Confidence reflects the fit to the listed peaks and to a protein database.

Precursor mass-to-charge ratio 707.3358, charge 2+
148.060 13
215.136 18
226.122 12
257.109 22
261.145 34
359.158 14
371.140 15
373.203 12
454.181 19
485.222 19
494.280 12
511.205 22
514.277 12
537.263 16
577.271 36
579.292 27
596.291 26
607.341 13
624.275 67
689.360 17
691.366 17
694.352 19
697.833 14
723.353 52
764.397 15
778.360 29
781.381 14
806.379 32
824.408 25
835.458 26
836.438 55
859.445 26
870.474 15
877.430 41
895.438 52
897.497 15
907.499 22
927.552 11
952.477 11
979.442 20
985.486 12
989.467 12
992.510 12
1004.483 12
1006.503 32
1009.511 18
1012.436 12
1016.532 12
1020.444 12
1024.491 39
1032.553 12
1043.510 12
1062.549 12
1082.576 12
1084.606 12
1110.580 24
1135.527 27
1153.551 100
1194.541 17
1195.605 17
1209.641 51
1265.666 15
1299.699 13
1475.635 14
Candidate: SNHDGIVTAEELE, probability 0.99
Modifications: none
Elemental formula: C58H92N16O25
Backbone bonds with an ion: 9 of 12
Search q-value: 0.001
Taxon: Homo sapiens
Fragment matches:
- 1153.551: b11
- 624.275: b6
- 895.438: b9
- 723.353: b7
- 877.430: b9-H2O
- 1024.491: b10
- 577.271: b11(2+)
- 261.145: y2
- 806.379: b8-H2O
- 1006.503: b10-H2O
- 1135.527: b11-H2O
- 596.291: a6
- 824.408: b8
- 511.205: b5
- 454.181: b4
- 1194.541: y11-H2O
- 148.060: y1

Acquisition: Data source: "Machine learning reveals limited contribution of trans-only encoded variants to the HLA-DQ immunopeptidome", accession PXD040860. Sample origin: Homo sapiens. Experimental condition: run type: fraction series; strain: IHW09075; material: HLA-homozygous B lymphoblastoid cells; medium: RPMI with 15% fetal bovine serum and sodium pyruvate; extract: HLA-DQ-bound peptides (SPVL3 antibody affinity eluate); fraction: RP-HPLC fraction 19. The peptides went into the measurement without being digested by a protease. Spectra were acquired on TripleTOF 5600.